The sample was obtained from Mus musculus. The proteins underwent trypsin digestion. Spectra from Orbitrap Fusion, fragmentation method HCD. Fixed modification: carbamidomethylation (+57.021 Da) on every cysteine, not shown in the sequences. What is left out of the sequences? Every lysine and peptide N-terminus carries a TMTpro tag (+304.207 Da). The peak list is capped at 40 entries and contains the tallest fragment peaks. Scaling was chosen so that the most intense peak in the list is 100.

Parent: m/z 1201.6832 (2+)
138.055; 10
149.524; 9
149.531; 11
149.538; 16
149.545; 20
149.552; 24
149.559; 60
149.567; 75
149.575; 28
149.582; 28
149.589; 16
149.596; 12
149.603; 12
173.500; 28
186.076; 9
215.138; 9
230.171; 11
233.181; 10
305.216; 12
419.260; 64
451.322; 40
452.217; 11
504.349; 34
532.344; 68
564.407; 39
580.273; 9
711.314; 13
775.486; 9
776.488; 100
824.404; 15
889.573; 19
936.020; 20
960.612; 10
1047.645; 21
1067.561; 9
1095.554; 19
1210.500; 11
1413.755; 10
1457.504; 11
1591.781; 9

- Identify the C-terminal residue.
  Lysine (K).

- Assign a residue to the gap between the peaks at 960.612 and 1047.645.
  Difference 87.033, in line with serine (S) (residue mass 87.032).

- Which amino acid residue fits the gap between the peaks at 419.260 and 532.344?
  Subtraction gives 113.084, which matches the residue mass of leucine or isoleucine (L/I) (113.084).

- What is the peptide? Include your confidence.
  NLPPQEQMISALPDIK (0.99)

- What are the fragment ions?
  305.216 [whole tag], 419.260 [b1], 451.322 [y1], 452.217 [internal-PPQE], 504.349 [a2], 532.344 [b2], 564.407 [y2], 580.273 [internal-PPQEQ], 711.314 [internal-PPQEQM], 776.488 [y4], 889.573 [y5], 936.020 [y14++], 960.612 [y6], 1047.645 [y7]

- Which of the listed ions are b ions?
  b1 and b2.

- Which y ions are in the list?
  y1, y2, y4, y5, y6, y7 and y14.

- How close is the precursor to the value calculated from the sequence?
  -0.7 ppm, based on a calculated m/z of 1201.6841.